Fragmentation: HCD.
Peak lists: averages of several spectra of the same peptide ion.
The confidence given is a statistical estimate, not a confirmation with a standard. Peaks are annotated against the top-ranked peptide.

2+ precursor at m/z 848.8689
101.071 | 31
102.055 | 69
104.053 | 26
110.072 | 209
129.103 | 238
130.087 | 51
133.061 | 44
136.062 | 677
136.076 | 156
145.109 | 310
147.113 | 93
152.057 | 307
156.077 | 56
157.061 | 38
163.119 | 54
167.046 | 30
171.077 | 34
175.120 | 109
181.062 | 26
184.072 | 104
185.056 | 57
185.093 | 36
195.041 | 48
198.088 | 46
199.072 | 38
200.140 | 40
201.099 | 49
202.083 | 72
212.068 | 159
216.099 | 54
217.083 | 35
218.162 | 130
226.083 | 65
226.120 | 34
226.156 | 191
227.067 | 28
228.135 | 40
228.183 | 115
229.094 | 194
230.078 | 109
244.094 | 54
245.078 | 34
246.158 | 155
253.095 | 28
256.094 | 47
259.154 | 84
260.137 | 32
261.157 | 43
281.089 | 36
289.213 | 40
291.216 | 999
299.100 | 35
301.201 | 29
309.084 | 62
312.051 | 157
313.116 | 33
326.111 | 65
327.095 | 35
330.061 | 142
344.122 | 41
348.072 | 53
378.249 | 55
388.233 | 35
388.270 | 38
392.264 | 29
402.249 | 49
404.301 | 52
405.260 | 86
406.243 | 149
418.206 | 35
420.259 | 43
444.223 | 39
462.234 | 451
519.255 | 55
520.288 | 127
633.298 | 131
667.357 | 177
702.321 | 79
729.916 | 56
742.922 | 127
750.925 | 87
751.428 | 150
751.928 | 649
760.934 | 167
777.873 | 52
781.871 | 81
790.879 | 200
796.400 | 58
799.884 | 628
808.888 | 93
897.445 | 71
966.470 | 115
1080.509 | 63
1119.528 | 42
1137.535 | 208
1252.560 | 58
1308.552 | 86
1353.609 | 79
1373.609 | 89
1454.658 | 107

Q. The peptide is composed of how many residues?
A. Residues: 12.

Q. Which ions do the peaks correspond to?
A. 102.055 -> imm. E; 145.109 -> tag ion; 218.162 -> a1; 246.158 -> b1; 291.216 -> y1; 388.233 -> y2-H2O; 406.243 -> y2; 444.223 -> b3-H2O; 462.234 -> b3; 519.255 -> b4; 520.288 -> y3; 633.298 -> b5; 667.357 -> y4; 702.321 -> b6-H3PO4; 796.400 -> y5; 799.884 -> precursor-H3PO4^2; 897.445 -> y6; 966.470 -> y7-H3PO4; 1080.509 -> y8-H3PO4; 1137.535 -> y9-H3PO4; 1252.560 -> y10-H3PO4; 1308.552 -> b11-H3PO4; 1353.609 -> y11-H3PO4

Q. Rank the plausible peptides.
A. (itraq4)-TTDGNS(ph)TEFNDK(itraq4) - 98%

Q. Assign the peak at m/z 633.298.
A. At m/z 633.298 the ion is b5, which denotes the first 5 residues (TTDGN), charge 1+.

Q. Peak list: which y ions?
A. y1, y2, y3, y4, y5 and y6.